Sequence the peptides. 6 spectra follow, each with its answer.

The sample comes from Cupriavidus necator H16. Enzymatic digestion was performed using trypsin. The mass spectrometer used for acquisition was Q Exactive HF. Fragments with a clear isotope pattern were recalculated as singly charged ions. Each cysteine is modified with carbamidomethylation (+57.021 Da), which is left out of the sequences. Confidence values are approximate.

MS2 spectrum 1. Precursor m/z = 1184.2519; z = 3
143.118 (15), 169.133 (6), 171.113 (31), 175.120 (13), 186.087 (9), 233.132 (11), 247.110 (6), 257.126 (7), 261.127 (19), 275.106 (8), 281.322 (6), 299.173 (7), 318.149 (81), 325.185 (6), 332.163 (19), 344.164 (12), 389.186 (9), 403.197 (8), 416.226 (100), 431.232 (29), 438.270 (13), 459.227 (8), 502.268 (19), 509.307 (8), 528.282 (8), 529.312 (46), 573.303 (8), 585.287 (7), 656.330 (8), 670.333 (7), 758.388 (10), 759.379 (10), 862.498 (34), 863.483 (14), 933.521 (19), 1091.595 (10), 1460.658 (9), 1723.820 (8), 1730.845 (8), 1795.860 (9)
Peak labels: 416.226: y4; 318.149: b3; 529.312: y5; 862.498: y8; 171.113: b2; 431.232: b4; 933.521: y9; 502.268: b5; 332.163: int(M[+15.9949]LA); 261.127: int(M[+15.9949]L); 143.118: a2; 175.120: y1; 438.270: b5-CH4SO; 233.132: int(M[+15.9949]L-CO); 758.388: b8; 1091.595: y11; 186.087: int(AN); 573.303: b6; 1723.820: y17; 509.307: b6-CH4SO; 670.333: b7-NH3; 257.126: int(AAN); 299.173: int(NAI); 247.110: int(VM[+15.9949])
Possible peptides:
  AVM[+15.9949]LAANAIMAGDAEIVVAGGQENM[+15.9949]SAAPHVLPGSR	very likely, 85%
  AVM[+15.9949]LAANAIM[+15.9949]AGDAEIVVAGGQENMSAAPHVLPGSR	long shot, 5%
These differ only in where the modification sits.
PTMs: oxidation on M3 and oxidation on M25; Chemical formula: C149H248N44O50S3; Theoretical neutral mass: 3549.7378 Da; Mass error: -1.1 ppm

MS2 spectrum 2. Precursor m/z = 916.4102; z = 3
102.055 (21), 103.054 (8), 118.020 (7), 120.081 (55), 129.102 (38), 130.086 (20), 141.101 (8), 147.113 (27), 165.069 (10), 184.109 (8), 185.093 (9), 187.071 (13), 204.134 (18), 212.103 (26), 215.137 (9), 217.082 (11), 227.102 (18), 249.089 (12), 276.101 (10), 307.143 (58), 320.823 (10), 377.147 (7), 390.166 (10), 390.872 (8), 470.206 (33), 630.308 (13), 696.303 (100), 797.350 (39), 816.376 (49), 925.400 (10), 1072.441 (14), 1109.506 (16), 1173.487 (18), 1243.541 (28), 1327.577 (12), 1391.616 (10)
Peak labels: 696.303: y5; 307.143: y2; 120.081: immonium F; 816.376: b8; 797.350: y6; 129.102: y1-H2O; 470.206: y3; 1243.541: b12; 147.113: y1; 212.103: int(PN); 102.055: immonium E; 130.086: y1-NH3; 227.102: int(PE); 1173.487: y9; 1072.441: y8; 630.308: b6; 187.071: int(GE); 249.089: int(TM[+15.9949]); 217.082: int(TD); 390.166: int(PEY); 925.400: y7; 276.101: int(M[+15.9949]Q); 184.109: int(PN-CO); 377.147: int(TM[+15.9949]Q)
Possible peptides:
  KTDGEVADPNSEIAFTM[+15.9949]QTPEYCK	near certain, 99%
PTMs: oxidation on M17; Chemical formula: C116H179N29O44S2; Theoretical neutral mass: 2746.2102 Da; Mass error: -0.5 ppm

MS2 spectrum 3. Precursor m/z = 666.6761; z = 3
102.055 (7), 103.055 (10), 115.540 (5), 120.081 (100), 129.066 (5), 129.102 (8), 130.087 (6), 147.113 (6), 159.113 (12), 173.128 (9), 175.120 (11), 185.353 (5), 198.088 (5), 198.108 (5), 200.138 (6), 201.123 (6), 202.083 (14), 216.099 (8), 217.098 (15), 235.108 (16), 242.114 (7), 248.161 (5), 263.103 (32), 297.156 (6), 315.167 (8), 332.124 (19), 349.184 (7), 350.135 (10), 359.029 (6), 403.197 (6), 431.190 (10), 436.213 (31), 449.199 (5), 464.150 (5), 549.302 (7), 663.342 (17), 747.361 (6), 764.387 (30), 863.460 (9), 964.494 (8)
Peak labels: 120.081: immonium F; 263.103: b2; 436.213: y4; 764.387: y7; 332.124: b3-H2O; 663.342: y6; 235.108: a2; 202.083: int(SN); 175.120: y1; 350.135: b3; 431.190: b4-H2O; 173.128: int(IS-CO); 863.460: y8; 315.167: int(ISN); 216.099: int(TN); 964.494: y9; 549.302: y5; 349.184: y3; 747.361: y7-NH3; 201.123: int(IS); 297.156: int(ISN-H2O); 449.199: b4; 198.088: int(TN-H2O)
Possible peptides:
  FDSVISNLGTTVTNLSSSR	near certain, 99%
PTMs: none; Chemical formula: C84H140N24O32; Theoretical neutral mass: 1997.0065 Da; Mass error: -0.0 ppm

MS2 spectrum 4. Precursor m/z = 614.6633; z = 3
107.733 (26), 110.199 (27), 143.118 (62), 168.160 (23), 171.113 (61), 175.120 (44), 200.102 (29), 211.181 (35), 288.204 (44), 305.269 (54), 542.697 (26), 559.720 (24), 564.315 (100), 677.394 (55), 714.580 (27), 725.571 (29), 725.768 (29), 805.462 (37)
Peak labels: 564.315: y4; 143.118: a2; 171.113: b2; 677.394: y5; 288.204: y2; 175.120: y1; 805.462: y6; 200.102: int(AQ)
Possible peptides:
  VASAPDGGPTLAQLFELR	very likely, 90%
PTMs: none; Chemical formula: C82H132N22O26; Theoretical neutral mass: 1840.9683 Da; Mass error: -0.1 ppm

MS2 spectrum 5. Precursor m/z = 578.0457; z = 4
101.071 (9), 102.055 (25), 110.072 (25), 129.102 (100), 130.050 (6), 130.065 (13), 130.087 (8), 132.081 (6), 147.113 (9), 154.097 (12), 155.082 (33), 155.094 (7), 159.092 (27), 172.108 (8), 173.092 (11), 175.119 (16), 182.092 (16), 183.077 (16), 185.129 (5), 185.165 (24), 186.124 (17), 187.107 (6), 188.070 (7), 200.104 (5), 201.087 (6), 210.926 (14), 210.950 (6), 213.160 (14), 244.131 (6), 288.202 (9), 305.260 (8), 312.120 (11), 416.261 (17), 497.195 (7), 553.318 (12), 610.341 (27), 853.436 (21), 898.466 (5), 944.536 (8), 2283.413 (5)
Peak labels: 159.092: immonium W; 610.341: y5; 110.072: immonium H; 102.055: immonium E; 853.436: y7; 416.261: y3; 182.092: b2-H2O; 175.119: y1; 183.077: b2-NH3; 553.318: y4; 312.120: b3-NH3; 101.071: a1; 288.202: y2; 172.108: a2; 497.195: b5-H2O; 200.104: b2
Possible peptides:
  QAEADKLEAGKTDVGWGHQIR	very likely, 90%
PTMs: none; Chemical formula: C99H157N31O33; Theoretical neutral mass: 2308.1560 Da; Mass error: -1.0 ppm

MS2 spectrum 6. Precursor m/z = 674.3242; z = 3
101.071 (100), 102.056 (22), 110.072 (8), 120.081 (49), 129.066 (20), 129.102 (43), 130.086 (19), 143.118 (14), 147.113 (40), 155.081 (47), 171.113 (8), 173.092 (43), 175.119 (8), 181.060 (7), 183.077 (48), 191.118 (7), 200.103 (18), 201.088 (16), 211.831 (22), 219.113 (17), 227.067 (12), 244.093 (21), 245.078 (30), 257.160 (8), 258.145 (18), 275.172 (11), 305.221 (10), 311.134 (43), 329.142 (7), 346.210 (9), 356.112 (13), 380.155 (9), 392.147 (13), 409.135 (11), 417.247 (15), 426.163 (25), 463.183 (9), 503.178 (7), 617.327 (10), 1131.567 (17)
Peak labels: 101.071: immonium Q; 120.081: immonium F; 183.077: b2-H2O; 173.092: a2; 129.102: y1-H2O; 311.134: b3-H2O; 147.113: y1; 245.078: int(DE); 426.163: b4-H2O; 102.056: a1; 244.093: int(QD); 130.086: y1-NH3; 258.145: y2-NH3; 200.103: int(AQ); 1131.567: y11; 219.113: int(FA); 201.088: b2; 417.247: y4; 143.118: int(AV-CO); 392.147: int(DEF); 227.067: int(DE-H2O); 275.172: y2; 617.327: y6; 346.210: y3; 463.183: int(DEFA); 171.113: int(AV); 257.160: y2-H2O; 329.142: b3; 191.118: int(FA-CO)
Possible peptides:
  EAQDEFAVGSQNKAEAAQK	very likely, 90%
PTMs: none; Chemical formula: C84H133N25O33; Theoretical neutral mass: 2019.9498 Da; Mass error: +0.5 ppm